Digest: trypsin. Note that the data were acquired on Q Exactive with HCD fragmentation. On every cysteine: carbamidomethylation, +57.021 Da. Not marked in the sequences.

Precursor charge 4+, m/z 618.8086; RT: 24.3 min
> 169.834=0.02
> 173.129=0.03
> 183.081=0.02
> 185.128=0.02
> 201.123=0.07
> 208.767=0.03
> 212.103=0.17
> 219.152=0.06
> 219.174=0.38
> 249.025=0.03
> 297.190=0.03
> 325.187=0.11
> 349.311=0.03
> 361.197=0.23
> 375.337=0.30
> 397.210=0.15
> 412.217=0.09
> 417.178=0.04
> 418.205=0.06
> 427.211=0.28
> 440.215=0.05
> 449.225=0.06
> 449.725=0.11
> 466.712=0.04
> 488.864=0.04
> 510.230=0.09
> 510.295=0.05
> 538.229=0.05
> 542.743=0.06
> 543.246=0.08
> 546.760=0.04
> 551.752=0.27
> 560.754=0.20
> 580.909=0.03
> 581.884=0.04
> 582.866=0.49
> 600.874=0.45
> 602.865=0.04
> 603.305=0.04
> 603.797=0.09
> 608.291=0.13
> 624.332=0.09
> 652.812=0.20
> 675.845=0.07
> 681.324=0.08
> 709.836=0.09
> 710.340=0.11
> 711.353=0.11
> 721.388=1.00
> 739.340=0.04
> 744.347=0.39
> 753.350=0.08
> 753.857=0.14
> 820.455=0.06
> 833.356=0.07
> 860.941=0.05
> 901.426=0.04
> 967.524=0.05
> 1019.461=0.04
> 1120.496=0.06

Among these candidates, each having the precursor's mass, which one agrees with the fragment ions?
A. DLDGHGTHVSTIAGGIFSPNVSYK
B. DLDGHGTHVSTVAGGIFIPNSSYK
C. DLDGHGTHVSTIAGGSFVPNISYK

Answer: C (DLDGHGTHVSTIAGGSFVPNISYK). b and y ions matched to peaks: 12 for A, 9 for B and 19 for C.

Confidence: 0.99
Peak identities:
ion	m/z
y6	721.388
b16-H2O^2	744.347
b11-H2O^2	551.752
y6^2	361.197
b11^2	560.754
b13^2	652.812
internal PN	212.103
y3	397.210
b16^2 isotope	753.857
b12-H2O^2	608.291
b15^2 isotope	710.340
internal PNI	325.187
b10^2	510.230
internal PNIS	412.217
y5	624.332
b15^2	709.836
b14^2	681.324
b16^2	753.350
a2	201.123
b8	833.356
b11	1120.496
y7	820.455
y8	967.524
y4	510.295
b5	538.229
b10	1019.461
b8^2	417.178
b9^2	466.712
internal IA	185.128